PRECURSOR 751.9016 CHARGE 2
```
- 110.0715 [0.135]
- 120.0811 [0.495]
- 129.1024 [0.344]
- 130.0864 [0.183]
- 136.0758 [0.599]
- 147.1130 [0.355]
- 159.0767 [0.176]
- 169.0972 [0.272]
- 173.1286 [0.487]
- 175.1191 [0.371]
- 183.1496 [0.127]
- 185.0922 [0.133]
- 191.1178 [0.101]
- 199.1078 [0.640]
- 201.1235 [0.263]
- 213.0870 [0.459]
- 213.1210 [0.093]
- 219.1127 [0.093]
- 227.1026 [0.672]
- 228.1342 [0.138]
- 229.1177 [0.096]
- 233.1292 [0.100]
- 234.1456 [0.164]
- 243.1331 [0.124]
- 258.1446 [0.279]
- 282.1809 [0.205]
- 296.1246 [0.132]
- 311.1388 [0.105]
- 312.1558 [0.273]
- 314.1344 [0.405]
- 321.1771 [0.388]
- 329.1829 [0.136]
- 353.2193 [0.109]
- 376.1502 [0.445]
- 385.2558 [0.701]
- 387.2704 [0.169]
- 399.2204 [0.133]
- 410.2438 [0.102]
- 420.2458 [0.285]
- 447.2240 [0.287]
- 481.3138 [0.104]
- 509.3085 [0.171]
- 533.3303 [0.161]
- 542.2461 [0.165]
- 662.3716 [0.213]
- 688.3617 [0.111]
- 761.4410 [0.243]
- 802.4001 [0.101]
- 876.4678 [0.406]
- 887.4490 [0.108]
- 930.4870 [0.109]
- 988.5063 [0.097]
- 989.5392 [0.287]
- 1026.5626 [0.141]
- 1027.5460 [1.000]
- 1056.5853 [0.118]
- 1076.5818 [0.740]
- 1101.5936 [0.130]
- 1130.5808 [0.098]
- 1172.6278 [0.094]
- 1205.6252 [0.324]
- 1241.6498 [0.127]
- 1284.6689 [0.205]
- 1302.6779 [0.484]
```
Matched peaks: 147.1130 (y1); 234.1456 (y2); 321.1771 (y3); 420.2458 (y4); 533.3303 (y5); 662.3716 (y6); 761.4410 (y7); 876.4678 (y8); 1076.5818 (y10); 1205.6252 (y11); 1302.6779 (y12); 201.1235 (b2); 129.1024 (y1-H2O); 130.0864 (y1-NH3); 1284.6689 (y12-H2O); 173.1286 (a2); 296.1246 (SPE-H2O internal); 314.1344 (SPE internal); 542.2461 (PESLD internal)
Peptide matches:
#1 LSPESLDVEIVSSK | very high
PTMs: none
Theoretical neutral mass: 1501.7876 Da
Precursor error: +0.7 ppm
Matched intensity: 36%
Backbone bonds with an ion: 11 of 13
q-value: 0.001
Termini: one end was not made by the enzyme

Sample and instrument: Organisms in this study: Spodoptera frugiperda and Trichoplusia ni. The proteins had been digested by trypsin. Fragments with a clear isotope pattern were recalculated as singly charged ions.